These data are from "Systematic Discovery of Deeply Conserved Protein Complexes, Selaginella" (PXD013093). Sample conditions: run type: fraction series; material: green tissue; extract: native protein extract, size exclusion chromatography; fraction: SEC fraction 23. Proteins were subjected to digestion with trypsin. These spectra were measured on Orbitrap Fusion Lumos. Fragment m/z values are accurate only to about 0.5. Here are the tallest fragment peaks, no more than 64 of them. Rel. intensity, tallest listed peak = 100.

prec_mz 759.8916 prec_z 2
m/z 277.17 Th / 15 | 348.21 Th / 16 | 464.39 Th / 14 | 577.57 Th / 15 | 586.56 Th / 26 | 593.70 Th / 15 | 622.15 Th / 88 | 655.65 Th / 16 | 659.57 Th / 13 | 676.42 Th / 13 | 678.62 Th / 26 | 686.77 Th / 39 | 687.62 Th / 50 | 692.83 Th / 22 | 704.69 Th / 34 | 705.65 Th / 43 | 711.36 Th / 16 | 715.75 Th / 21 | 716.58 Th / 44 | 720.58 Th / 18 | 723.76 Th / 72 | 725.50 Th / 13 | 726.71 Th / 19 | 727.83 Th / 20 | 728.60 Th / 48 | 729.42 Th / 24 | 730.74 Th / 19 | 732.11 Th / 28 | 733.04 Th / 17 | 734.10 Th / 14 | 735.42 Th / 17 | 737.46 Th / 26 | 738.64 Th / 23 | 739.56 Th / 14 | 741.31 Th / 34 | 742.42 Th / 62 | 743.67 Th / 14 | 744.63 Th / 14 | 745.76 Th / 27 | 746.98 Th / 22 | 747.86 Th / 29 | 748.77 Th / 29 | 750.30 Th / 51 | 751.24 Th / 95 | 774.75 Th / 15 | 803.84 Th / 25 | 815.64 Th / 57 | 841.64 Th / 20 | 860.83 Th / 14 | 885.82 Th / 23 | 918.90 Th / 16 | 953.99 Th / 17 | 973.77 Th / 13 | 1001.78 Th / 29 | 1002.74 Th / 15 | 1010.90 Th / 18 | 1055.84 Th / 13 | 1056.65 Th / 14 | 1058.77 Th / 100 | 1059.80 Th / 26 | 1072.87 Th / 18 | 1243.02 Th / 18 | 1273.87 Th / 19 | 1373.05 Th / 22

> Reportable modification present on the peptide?
Affirmative: dioxidation on W10.

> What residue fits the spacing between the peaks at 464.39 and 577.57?
Gap of 113.18 observed, consistent with residue mass 113.08 for leucine or isoleucine (L/I).

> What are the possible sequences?
FEALGWHTIW[Dioxidation]VK (prob. 90%)

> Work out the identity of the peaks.
277.17 -> b2 | 348.21 -> b3 | 464.39 -> y3 | 577.57 -> y4 | 586.56 -> y9++ | 622.15 -> y10++ | 678.62 -> y5 | 686.77 -> y11++ | 704.69 -> b6 | 751.24 -> precursor-H2O++ | 815.64 -> y6 | 841.64 -> b7 | 1001.78 -> y7 | 1002.74 -> y7 13C | 1055.84 -> b9 | 1058.77 -> y8 | 1059.80 -> y8 13C | 1273.87 -> b10

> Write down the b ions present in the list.
b2, b3, b6, b7, b9 and b10.

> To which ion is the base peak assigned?
That's y8 at m/z 1058.77, in other words the last 8 residues (GWHTIWVK), charge 1+.

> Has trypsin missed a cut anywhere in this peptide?
Zero missed sites.

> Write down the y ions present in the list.
y3, y4, y5, y6, y7, y8, y9, y10 and y11.